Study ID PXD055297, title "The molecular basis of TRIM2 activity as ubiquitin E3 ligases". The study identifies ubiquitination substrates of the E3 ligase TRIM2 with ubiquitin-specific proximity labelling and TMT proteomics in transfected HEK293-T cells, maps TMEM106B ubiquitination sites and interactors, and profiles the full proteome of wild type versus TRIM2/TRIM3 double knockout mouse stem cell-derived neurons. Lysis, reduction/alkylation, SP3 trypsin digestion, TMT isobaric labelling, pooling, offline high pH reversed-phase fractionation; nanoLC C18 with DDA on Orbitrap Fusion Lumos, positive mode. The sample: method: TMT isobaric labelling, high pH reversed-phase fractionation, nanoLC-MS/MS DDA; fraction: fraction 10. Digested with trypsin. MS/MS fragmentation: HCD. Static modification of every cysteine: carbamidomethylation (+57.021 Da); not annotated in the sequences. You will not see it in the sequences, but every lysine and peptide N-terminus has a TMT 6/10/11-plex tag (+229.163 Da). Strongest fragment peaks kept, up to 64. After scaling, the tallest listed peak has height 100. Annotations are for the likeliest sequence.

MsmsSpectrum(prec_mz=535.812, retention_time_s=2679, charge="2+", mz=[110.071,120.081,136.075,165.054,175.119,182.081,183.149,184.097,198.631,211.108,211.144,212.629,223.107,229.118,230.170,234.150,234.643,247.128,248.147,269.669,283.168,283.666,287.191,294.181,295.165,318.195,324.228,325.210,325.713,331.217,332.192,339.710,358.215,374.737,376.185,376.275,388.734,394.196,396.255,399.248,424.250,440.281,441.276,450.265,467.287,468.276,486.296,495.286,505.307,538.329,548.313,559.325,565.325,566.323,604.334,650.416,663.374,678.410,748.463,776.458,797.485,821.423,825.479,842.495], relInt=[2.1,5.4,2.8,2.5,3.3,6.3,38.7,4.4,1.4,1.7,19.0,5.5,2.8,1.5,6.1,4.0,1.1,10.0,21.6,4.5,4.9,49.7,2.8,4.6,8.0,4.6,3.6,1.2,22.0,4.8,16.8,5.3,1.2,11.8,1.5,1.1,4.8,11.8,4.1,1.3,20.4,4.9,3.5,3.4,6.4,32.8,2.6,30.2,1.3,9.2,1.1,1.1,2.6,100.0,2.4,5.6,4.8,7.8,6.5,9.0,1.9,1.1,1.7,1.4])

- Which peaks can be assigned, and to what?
  182.081 = y1 +Y | 295.165 = y2 +L | 287.191 = b1 +G | 424.250 = b2 +H | 495.286 = b3 +A | 566.323 = b4 +A | 283.666 = b4^2 | 663.374 = b5 +P | 332.192 = b5^2 | 776.458 = b6 +I | 388.734 = b6^2 | 548.313 = b4-H2O | 396.255 = a2 | 467.287 = a3 | 538.329 = a4 | 748.463 = a6 | 183.149 = int PI-CO | 211.144 = int PI | 324.228 = int PIL | 110.071 = Imm-H | 136.075 = Imm-Y | 230.170 = cleaved tag

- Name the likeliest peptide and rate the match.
  GHAAPILY, probability 0.99

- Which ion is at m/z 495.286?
  m/z 495.286 corresponds to b3, i.e. the first 3 residues (GHA), charge 1+.

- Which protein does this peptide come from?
  Transketolase-like protein 2 (TKTL2, Q9H0I9, Homo sapiens), residues 77 to 84; number of other genes with the same peptide: 3.

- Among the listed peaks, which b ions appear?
  b1, b2, b3, b4, b5 and b6.

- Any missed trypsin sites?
  Zero.